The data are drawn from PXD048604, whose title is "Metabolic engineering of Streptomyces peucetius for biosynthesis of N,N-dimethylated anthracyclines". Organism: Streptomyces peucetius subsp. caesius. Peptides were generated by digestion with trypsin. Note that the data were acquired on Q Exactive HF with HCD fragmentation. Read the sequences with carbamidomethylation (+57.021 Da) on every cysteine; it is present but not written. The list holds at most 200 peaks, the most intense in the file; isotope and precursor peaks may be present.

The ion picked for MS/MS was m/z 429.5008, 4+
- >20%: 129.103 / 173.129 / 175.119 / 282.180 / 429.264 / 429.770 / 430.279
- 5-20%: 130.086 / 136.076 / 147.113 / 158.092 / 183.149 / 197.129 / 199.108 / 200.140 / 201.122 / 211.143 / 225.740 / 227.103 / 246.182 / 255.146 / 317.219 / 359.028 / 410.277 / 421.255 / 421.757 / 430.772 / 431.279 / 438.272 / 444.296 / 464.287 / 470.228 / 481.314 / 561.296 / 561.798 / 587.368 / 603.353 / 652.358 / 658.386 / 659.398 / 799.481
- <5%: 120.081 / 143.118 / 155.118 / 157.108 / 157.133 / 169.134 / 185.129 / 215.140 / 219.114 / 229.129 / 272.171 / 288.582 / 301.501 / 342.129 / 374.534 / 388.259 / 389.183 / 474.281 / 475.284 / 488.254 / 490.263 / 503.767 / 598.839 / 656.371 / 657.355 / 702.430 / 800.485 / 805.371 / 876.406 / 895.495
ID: AKPLALPEDKTYAAVK (99%)
Mods: none
Chemical formula: C79H131N19O23
Error: +4.4 ppm
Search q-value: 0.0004
Protein match: Pyruvate dehydrogenase E1 component (aceE, A0ABY6I4J5)
Protein positions: 486-501
Protein's organism: Streptomyces peucetius
Precursor neutral mass: 1713.974 Da
Order not shown by the fragments: A1-K2, P3-L4, P7-E8, D9-Y12
Ions assigned:
| m/z | ion |
|---|---|
| 129.103 | y1-H2O |
| 130.086 | y1-NH3 |
| 136.076 | imm. Y |
| 147.113 | y1 |
| 197.129 | b4-NH3²⁺ |
| 200.140 | b2 |
| 246.182 | y2 |
| 282.180 | internal PLA |
| 317.219 | y3 |
| 342.129 | internal PED |
| 374.534 | y10³⁺ |
| 388.259 | y4 |
| 410.277 | b4 |
| 464.287 | b5-NH3 |
| 470.228 | internal PEDK |
| 481.314 | b5 |
| 503.767 | y9-H2O²⁺ |
| 561.296 | y10²⁺ |
| 561.798 | y10²⁺ 13C |
| 895.495 | y8 |